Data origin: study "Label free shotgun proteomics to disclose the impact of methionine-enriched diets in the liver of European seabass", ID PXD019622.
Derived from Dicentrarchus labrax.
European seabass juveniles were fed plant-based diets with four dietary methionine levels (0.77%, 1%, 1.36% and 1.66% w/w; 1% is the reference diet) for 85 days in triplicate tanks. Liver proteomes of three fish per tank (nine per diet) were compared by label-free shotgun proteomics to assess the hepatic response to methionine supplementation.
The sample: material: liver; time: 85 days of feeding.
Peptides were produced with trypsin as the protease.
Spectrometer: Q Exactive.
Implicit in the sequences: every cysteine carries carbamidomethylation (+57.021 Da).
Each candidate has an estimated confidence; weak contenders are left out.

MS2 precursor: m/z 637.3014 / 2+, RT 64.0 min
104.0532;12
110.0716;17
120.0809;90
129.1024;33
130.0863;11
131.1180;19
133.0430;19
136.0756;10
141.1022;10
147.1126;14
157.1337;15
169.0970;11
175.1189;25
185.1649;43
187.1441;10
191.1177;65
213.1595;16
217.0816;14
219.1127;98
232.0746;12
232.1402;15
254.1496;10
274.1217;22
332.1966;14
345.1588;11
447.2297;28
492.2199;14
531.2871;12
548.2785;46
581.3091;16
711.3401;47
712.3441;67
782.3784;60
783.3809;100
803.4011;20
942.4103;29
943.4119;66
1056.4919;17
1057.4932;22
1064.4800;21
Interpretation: FALCAYTSQGR, very high
Elemental formula: C55H84N16O17S
Mass error: -3.0 ppm
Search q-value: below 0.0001
Stretches of unproven order: F1-A2, S8-Q9
Identified fragments: y1 +R (175.1189), y2 +G (232.1402), y4 +SQ (447.2297), y5 +T (548.2785), y6 +Y (711.3401), y7 +A (782.3784), y8 +C (942.4103), b2 +FA (219.1127), b3 +L (332.1966), a2 (191.1177), internal CA (232.0746), internal LC (274.1217), internal ALC (345.1588), imm. F (120.0809), imm. C(cam) (133.0430), imm. Y (136.0756)